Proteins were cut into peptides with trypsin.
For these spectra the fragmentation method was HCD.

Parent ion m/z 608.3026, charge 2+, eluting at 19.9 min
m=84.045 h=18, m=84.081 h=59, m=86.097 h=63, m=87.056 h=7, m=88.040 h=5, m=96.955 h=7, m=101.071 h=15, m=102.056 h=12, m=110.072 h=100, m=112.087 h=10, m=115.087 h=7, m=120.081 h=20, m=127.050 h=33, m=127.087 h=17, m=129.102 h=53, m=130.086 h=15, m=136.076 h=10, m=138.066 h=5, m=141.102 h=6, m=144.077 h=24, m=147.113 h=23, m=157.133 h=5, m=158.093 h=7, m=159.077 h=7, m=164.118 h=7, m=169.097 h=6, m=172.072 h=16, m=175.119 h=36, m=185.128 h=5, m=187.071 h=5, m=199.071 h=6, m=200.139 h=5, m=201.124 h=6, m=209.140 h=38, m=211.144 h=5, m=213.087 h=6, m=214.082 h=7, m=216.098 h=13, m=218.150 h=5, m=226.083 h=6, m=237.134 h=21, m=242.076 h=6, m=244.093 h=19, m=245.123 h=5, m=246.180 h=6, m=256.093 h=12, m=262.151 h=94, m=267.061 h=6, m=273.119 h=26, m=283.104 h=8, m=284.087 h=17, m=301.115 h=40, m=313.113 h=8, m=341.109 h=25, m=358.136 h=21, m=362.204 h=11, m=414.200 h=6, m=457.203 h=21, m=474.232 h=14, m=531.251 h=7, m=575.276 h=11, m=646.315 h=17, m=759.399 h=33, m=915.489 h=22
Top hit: [+57.0215]-NEGVLATPDSR
P(correct): 0.70
Runners-up: NE[+57.0215]GVLATPDSR - 0.15
Observed mass: 1214.591 Da
Matched peaks (best match): 84.045 E-H2O immonium | 86.097 L/I immonium | 87.056 N immonium | 88.040 D immonium | 102.056 E immonium | 112.087 R-NH3 immonium | 144.077 a1 | 157.133 int. LA-CO | 158.093 y1-NH3 | 159.077 int. EG-CO | 172.072 b1 | 175.119 y1 | 185.128 int. LA | 187.071 int. EG | 213.087 int. PD | 245.123 y2-NH3 | 262.151 y2 | 273.119 a2 | 283.104 b2-H2O | 284.087 b2-NH3 | 301.115 b2 | 341.109 b3-NH3 | 358.136 b3 | 457.203 b4 | 474.232 y4 | 575.276 y5 | 646.315 y6 | 759.399 y7 | 915.489 y9